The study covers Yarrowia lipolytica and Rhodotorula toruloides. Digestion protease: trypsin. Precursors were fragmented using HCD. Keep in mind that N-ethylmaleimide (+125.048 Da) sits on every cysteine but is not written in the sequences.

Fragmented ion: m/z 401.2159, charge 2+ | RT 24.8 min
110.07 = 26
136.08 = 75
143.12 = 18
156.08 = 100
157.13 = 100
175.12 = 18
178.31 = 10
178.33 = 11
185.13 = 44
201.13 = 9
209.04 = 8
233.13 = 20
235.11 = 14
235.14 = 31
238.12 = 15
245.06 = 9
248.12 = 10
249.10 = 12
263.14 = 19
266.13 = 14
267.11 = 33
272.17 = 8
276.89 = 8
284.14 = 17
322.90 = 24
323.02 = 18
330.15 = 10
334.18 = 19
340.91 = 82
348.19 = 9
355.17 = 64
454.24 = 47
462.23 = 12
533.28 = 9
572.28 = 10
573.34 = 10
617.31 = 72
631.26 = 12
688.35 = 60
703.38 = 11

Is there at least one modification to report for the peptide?
Negative.

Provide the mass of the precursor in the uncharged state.
Applying (m/z − 1.00728) × 2 yields 800.417 Da.

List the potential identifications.
IAYVAQH
Match confidence: 0.99

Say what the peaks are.
110.07 imm(H), 136.08 imm(Y), 156.08 y1, 157.13 a2, 185.13 b2, 235.11 internal AY, 235.14 internal YV-CO, 263.14 internal YV, 266.13 y2-H2O, 267.11 y2-NH3, 284.14 y2, 334.18 internal AYV, 348.19 b3, 355.17 y3, 454.24 y4, 617.31 y5, 688.35 y6

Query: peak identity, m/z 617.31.
At m/z 617.31: y5, corresponding to the last 5 residues (YVAQH), charge 1+.

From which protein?
RHTO0S05e09714g1_1 (RHTO0S_05e09714g, A0A061ATQ5, Rhodotorula toruloides), residues 751 to 757 (shared; other genes: 2).